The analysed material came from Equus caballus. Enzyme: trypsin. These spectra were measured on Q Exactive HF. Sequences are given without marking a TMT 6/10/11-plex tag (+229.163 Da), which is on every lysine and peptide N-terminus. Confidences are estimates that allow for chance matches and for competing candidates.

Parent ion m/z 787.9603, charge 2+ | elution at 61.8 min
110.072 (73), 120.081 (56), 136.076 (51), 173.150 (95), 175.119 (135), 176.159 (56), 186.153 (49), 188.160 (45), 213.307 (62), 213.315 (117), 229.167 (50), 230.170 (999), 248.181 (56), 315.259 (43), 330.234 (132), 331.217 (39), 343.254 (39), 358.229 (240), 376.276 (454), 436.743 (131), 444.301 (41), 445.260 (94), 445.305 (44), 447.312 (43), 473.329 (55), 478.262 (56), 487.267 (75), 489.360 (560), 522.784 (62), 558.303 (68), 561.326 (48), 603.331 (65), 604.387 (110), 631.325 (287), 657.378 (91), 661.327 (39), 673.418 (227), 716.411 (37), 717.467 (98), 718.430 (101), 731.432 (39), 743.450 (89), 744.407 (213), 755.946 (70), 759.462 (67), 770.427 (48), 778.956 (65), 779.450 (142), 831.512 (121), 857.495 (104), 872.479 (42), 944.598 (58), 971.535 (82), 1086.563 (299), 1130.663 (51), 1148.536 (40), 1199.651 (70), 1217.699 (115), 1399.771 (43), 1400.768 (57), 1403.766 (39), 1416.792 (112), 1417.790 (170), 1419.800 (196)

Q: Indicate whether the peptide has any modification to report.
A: Modifications to report: none.

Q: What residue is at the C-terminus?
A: Lysine, K.

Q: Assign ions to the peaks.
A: whole tag 230.170; a1 330.234; b1 358.229; y1 376.276; b2 445.260; y2 489.360; a4 603.331; y3 604.387; b4 631.325; a5 716.411; y4 718.430; b5 744.407; p-H2O++ 778.956; p-NH3++ 779.450; y5 831.512; b6 857.495; y6 944.598; b7 971.535; b8 1086.563; y8 1130.663; b9 1199.651; y9 1217.699

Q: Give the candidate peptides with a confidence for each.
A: QSGEILNDIK
Reliability: 99%
Not ruled out: nothing close